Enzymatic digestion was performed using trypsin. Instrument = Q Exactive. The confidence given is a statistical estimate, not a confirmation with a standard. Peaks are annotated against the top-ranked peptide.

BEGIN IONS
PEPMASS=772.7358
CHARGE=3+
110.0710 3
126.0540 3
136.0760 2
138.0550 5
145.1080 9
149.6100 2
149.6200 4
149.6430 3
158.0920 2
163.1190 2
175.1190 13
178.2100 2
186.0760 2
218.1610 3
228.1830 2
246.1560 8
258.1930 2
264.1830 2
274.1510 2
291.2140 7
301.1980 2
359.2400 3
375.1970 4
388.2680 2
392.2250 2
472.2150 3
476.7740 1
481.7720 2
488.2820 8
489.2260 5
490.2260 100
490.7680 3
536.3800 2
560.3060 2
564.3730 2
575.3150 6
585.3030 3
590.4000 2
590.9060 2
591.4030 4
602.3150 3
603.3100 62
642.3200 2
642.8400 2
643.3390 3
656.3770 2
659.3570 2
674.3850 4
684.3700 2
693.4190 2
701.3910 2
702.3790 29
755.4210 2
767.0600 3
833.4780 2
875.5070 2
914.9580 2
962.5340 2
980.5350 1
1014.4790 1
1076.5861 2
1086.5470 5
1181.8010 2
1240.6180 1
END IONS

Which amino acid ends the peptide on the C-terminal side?
Arginine, R.

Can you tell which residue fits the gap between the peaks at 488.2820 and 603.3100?
The distance between the peaks is 115.0280, which fits the residue mass of aspartate (D), 115.0269.

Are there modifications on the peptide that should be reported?
Yes, the peptide is modified: an iTRAQ 4-plex tag on the N-terminus, an iTRAQ 4-plex tag on K2 and an iTRAQ 4-plex tag on K11.

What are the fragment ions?
y1 +R at 175.1190, y2 +A at 246.1560, y3 +L at 359.2400, y4 +E at 488.2820, y5 +D at 603.3100, y6 +K[iTRAQ4plex] at 875.5070, y7 +S at 962.5340, y7^2 at 481.7720, y8 +N at 1076.5861, b2 +[iTRAQ4plex]-FK[iTRAQ4plex] at 564.3730, b3 +E at 693.4190, b6 +GTE at 980.5350, b6^2 at 490.7680, b8 +ME at 1240.6180, b12^2 at 914.9580, y1-NH3 at 158.0920, y5-H2O at 585.3030, b5-H2O at 833.4780, a1 at 264.1830, a2 at 536.3800, precursor-NH3^3 at 767.0600, cleaved tag at 145.1080

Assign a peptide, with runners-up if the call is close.
[iTRAQ4plex]-FK[iTRAQ4plex]EGTEMENSK[iTRAQ4plex]DELAR [0.99]

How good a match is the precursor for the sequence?
The expected m/z is 772.7337, making the error +2.7 ppm.

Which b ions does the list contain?
b2, b3, b6, b8 and b12.

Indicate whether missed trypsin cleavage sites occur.
The missed-cleavage count is 2, with no cut after K2 and K11.

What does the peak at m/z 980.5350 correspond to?
The peak at m/z 980.5350 is assigned to b6, which represents the first 6 residues (FKEGTE), charge 1+.